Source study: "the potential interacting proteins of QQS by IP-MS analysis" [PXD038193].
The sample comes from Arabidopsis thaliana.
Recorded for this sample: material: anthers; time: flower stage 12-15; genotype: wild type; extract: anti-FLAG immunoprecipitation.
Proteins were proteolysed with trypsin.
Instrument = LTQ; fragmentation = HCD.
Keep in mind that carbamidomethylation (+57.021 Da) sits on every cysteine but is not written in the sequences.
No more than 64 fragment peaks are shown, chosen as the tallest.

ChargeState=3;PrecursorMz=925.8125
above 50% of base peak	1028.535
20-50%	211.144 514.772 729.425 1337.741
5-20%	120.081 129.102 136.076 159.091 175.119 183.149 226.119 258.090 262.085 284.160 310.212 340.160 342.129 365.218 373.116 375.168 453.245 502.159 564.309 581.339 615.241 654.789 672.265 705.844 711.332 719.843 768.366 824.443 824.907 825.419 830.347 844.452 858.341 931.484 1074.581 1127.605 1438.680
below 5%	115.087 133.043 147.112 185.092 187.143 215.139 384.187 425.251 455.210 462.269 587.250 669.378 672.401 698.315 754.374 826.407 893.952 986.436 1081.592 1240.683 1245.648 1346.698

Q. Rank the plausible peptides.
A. CPDELGWKPQNLPIVPSDGPISTVR
Confidence: 0.99
Next best: none

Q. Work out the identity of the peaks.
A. a1 (133.043), immonium W (159.091), y1 (175.119), internal LP-CO (183.149), internal PS (185.092), internal LP (211.144), internal PQ (226.119), b2 (258.090), internal VPS (284.160), internal PIV (310.212), internal PQN (340.160), internal PDE (342.129), y7²⁺ (365.218), b3 (373.116), internal PQNL (453.245), internal PDEL (455.210), y4 (462.269), b4 (502.159), y10²⁺ (514.772), y11²⁺ (564.309), a5 (587.250), b5 (615.241), b11-NH3²⁺ (654.789), y13²⁺ (669.378), b6 (672.265), y6 (672.401), internal PDELGW (698.315), b12-NH3²⁺ (711.332), b12²⁺ (719.843), y7 (729.425), b13²⁺ (768.366), b14²⁺ (824.907), a7 (830.347), y8 (844.452), b7 (858.341), y9 (931.484), b8 (986.436), y10 (1028.535), y11 (1127.605), y12 (1240.683), y13 (1337.741), b12 (1438.680)

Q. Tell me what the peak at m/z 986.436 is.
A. m/z 986.436, ion b8, the first 8 residues (CPDELGWK), charge 1+.

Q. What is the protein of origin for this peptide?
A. Pyrrolidone-carboxylate peptidase (AN1_LOCUS4820, A0A654EUU9), residues 114 to 138; number of other genes with the same peptide: 2.

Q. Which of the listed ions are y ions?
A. y1, y4, y6, y7, y8, y9, y10, y11, y12 and y13.

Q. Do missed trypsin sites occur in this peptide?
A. Zero.